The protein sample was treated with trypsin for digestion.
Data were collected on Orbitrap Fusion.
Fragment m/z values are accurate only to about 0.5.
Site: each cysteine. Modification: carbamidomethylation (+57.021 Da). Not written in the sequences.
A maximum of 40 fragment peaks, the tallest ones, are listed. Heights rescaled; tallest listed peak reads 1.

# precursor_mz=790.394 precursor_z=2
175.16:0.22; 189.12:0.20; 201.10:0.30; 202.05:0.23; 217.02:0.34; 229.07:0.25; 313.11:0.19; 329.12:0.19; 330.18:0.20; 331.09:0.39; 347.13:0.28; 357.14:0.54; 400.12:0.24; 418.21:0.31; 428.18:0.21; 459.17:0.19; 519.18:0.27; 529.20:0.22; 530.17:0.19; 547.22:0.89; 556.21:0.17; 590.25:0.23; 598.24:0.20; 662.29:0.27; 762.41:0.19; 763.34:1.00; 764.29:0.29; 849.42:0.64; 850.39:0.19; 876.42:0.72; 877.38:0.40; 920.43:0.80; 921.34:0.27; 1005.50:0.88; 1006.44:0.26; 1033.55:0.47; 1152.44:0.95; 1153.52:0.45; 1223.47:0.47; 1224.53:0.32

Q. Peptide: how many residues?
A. Length: 16 residues.

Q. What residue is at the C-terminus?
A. It is lysine (K).

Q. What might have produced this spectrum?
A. SENSELASTAATALSK 0.99

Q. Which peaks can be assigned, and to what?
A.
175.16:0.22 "n/a"; 189.12:0.20 "a2"; 201.10:0.30 "n/a"; 202.05:0.23 "n/a"; 217.02:0.34 "b2"; 229.07:0.25 "n/a"; 313.11:0.19 "b3-H2O"; 329.12:0.19 "y3-H2O"; 330.18:0.20 "y3-NH3"; 331.09:0.39 "b3"; 347.13:0.28 "y3"; 357.14:0.54 "n/a"; 400.12:0.24 "b4-H2O"; 418.21:0.31 "y4"; 428.18:0.21 "n/a"; 459.17:0.19 "n/a"; 519.18:0.27 "y5 or a5"; 529.20:0.22 "b5-H2O"; 530.17:0.19 "n/a"; 547.22:0.89 "b5"; 556.21:0.17 "n/a"; 590.25:0.23 "y6"; 598.24:0.20 "n/a"; 662.29:0.27 "n/a"; 762.41:0.19 "y8"; 763.34:1.00 "n/a"; 764.29:0.29 "n/a"; 849.42:0.64 "y9"; 850.39:0.19 "y9 M+1"; 876.42:0.72 "n/a"; 877.38:0.40 "n/a"; 920.43:0.80 "y10"; 921.34:0.27 "y10 M+1"; 1005.50:0.88 "n/a"; 1006.44:0.26 "n/a"; 1033.55:0.47 "y11"; 1152.44:0.95 "n/a"; 1153.52:0.45 "n/a"; 1223.47:0.47 "n/a"; 1224.53:0.32 "n/a"

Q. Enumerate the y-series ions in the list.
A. y3, y4, y6, y8, y9, y10 and y11.